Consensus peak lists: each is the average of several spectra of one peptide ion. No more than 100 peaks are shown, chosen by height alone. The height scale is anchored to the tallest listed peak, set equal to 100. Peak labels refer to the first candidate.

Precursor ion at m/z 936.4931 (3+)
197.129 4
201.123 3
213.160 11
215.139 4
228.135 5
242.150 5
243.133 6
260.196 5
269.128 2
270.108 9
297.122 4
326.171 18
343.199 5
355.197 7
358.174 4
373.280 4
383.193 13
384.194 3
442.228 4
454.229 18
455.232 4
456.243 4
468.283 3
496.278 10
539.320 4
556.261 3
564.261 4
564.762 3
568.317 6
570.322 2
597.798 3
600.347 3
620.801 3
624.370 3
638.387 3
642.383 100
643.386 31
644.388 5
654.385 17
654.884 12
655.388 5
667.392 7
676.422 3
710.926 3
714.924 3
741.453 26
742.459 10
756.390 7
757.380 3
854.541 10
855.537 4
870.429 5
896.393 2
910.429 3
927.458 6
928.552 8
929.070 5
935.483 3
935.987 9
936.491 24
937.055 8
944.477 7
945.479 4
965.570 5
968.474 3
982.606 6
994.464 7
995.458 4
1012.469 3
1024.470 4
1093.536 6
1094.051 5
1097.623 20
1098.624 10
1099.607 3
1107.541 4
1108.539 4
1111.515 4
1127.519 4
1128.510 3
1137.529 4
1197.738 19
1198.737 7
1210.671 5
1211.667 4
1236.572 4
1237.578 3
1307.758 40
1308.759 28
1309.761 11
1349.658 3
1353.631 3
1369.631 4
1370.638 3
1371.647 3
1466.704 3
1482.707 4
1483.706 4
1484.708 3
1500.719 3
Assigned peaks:
- y(2), 260.196
- y(3), 373.280
- y(6), 642.383
- y(7), 741.453
- y(8), 854.541
- y(9), 982.606
- y(10), 1097.623
- y(12), 1307.758
- y(12)++, 654.385
- y(13)++, 710.926
- b(2), 213.160
- b(4), 442.228
- b(5), 570.322
- b(7), 756.390
- b(8), 870.429
- b(9), 927.458
- b(13), 1500.719
- y(6)-H2O, 624.370
- y(9)-NH3, 965.570
- b(9)-NH3, 910.429
- b(12)-H2O, 1369.631
- b(13)-H2O, 1482.707
- b(17)-H2O++, 968.474
- precursor+++, 936.491
- int(VP), 197.129
- int(IN), 228.135
- int(QL), 242.150
- int(PGD), 270.108
- int(PID), 326.171
- int(NDK), 358.174
- int(PGDI), 383.193
- int(PIDQ), 454.229
- int(DQLV), 456.243
- int(PGDII), 496.278
- int(PGDI) M+1, 384.194
- int(PIDQ) M+1, 455.232
- y(6) M+1, 643.386
- y(6) M+2, 644.388
- y(12)++ M+1, 654.884
- y(12)++ M+2, 655.388
- y(7) M+1, 742.459
- y(8) M+1, 855.537
- y(10) M+1, 1098.624
- y(12) M+1, 1308.759
- y(12) M+2, 1309.761
- b(12)-H2O M+1, 1370.638
- b(12)-H2O M+2, 1371.647
- b(13)-H2O M+1, 1483.706
- b(13)-H2O M+2, 1484.708
ID: VINDKGENGWME[Methyl]IPIDQLVPGDIIK
Chance of being right: 0.99
Modifications: methylation on E12; Monoisotopic mass: 2806.4575 Da; Share of listed intensity explained: 70%; Order taken from the database: V1-I2, N3-D4, G6-E7, W10-E12, P14-I15, P20-D22, I24-K25

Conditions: Biological source: Escherichia coli. Fragmentation: HCD.